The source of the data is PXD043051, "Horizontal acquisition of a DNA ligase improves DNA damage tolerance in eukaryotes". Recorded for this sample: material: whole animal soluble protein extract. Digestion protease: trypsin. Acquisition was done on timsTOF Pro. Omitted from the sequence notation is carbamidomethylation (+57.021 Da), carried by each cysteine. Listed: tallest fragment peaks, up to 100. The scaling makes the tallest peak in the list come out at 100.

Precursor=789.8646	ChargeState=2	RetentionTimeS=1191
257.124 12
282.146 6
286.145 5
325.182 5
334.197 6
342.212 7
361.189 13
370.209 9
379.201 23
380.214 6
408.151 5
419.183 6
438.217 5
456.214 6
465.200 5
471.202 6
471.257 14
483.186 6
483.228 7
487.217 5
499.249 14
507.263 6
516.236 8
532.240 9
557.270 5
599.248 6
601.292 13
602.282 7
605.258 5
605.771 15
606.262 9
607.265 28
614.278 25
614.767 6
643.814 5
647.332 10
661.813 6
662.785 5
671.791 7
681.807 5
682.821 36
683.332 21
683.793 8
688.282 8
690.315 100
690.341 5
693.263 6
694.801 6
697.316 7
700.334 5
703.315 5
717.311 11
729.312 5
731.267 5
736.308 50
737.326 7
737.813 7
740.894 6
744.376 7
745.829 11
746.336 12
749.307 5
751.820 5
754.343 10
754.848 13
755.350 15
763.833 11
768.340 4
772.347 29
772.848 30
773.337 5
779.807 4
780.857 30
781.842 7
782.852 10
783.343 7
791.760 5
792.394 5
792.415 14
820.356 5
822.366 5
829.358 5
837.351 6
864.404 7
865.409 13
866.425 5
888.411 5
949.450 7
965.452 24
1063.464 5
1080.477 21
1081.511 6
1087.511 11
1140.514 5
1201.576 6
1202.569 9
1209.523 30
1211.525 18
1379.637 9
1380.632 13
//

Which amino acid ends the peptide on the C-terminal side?
Residue: lysine (K).

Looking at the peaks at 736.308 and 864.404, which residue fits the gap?
The step is 128.096; lysine (K) has residue mass 128.095 and matches it.

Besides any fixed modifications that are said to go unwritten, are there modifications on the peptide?
No.

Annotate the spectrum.
ion	m/z
b3	257.12
a4	342.21
b4	370.21
a5	471.26
y7 2+	483.23
b5	499.25
y9 2+	605.26
y4	607.27
b6	614.28
b11-H2O 2+	614.77
y11-NH3 2+	681.81
y11 2+	690.32
b7-H2O	697.32
y5	736.31
y12-NH3 2+	745.83
y12-NH3 2+ isotope	746.34
y12 2+	754.34
y12 2+ isotope	754.85
y12 2+ 2nd isotope	755.35
precursor-H2O 2+	780.86
y6	864.40
y7	965.45
y8	1080.48
y9	1209.52
y11	1379.64
y11 isotope	1380.63

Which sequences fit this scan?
{"AQGIEDTKENCWK": 0.99}

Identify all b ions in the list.
b3, b4, b5 and b6.